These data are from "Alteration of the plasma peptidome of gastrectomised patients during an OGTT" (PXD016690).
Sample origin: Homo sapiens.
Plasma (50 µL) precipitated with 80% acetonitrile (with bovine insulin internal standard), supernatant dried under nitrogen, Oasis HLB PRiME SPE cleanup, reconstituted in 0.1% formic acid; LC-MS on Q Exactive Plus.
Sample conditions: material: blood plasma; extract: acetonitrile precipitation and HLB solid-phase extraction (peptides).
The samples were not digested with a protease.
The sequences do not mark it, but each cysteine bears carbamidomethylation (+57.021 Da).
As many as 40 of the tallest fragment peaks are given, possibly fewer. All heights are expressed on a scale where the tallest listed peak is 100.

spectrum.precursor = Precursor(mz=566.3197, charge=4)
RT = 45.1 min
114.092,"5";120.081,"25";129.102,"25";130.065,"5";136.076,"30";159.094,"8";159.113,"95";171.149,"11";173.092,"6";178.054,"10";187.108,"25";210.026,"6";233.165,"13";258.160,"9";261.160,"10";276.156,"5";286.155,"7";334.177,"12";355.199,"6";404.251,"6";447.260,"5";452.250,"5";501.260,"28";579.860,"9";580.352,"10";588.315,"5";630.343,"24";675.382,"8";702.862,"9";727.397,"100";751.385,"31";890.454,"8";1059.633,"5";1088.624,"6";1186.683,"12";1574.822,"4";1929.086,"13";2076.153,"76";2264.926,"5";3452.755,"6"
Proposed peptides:
- SVFLIKGDKVWVYPPEKKE | high, 99%
Modified residues: none
Mass error: +1.6 ppm
Intensity explained: 71%
Source protein: Hemopexin (HPX, P02790)
Residues: 107-125
Observed mass: 2261.250 Da
Ions assigned: [(120.08, "immonium F"), (136.08, "immonium Y"), (159.09, "immonium W"), (159.11, "a2"), (187.11, "b2"), (233.17, "FL-CO internal"), (258.16, "VW-CO internal"), (261.16, "FL internal"), (276.16, "y2"), (286.16, "VW internal"), (334.18, "b3"), (355.20, "y6-H2O²⁺"), (404.25, "y3"), (447.26, "b4"), (452.25, "PPEK internal"), (588.32, "y9²⁺"), (630.34, "y5"), (727.40, "y6"), (890.45, "y7"), (1574.82, "y13"), (1929.09, "y16"), (2076.15, "y17")]